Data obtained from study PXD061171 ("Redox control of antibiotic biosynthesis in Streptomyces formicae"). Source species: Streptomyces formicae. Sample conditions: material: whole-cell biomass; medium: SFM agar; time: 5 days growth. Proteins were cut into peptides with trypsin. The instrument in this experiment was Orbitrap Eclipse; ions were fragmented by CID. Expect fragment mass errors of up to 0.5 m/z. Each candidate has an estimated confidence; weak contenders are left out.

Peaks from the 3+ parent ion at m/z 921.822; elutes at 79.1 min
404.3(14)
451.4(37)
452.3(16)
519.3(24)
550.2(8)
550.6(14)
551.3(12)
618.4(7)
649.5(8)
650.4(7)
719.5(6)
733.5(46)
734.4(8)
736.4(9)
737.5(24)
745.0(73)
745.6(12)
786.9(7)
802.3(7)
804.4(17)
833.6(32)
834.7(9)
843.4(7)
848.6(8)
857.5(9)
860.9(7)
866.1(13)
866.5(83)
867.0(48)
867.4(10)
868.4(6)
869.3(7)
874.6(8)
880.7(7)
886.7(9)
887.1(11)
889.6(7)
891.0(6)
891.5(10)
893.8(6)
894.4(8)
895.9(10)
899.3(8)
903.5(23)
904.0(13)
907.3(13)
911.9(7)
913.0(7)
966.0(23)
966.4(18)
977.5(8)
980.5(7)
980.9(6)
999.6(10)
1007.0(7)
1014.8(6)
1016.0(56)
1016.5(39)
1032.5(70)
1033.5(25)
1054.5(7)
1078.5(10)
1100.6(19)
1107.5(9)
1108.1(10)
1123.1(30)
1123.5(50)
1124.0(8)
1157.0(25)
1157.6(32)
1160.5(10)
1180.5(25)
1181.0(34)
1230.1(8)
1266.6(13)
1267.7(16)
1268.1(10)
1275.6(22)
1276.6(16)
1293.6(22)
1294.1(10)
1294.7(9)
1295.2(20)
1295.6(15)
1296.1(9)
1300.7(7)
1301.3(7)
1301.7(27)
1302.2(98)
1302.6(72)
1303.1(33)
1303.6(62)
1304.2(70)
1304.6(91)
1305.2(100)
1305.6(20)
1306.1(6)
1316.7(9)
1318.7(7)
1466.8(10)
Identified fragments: none
Peptide: not identified
Neutral mass: 2762.444 Da